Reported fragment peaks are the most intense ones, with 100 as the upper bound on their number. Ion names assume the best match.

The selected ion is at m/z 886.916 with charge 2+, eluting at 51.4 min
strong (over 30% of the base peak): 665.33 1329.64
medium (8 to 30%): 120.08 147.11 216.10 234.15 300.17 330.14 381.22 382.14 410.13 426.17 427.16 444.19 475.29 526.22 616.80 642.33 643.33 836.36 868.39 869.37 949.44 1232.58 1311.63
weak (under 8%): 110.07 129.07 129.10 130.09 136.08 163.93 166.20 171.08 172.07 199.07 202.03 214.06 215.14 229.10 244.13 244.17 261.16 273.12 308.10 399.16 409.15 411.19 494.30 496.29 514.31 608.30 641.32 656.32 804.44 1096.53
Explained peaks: y_1 +K (147.11) | y_2 +S (234.15) | y_3 +F (381.22) | y_4 +I (494.30) | y_6 +YF (804.44) | y_10 (1232.58) | y_10++ (616.80) | y_11 +P (1329.64) | y_11++ (665.33) | b_2 +TN (216.10) | b_3 +G (273.12) | b_4 +G (330.14) | b_5 +N (444.19) | y_1-H2O (129.10) | y_1-NH3 (130.09) | y_11-H2O (1311.63) | y_11-H2O++ (656.32) | b_2-NH3 (199.07) | b_5-H2O (426.17) | b_5-NH3 (427.16) | b_9-H2O (836.36) | internal NG (172.07) | internal NGG (229.10) | internal PPTD (411.19) | internal PPTDD (526.22) | immonium F (120.08) | immonium Y (136.08)
Best match: TNGGNPPTDDYFIFSK (prob. 99%)
Monoisotopic mass: 1771.8053 Da; Taxon: Homo sapiens; Residues whose order the peaks leave open: T1-N2, P7-D10, Y11-F12

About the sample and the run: Taxon: Homo sapiens. These are HCD spectra.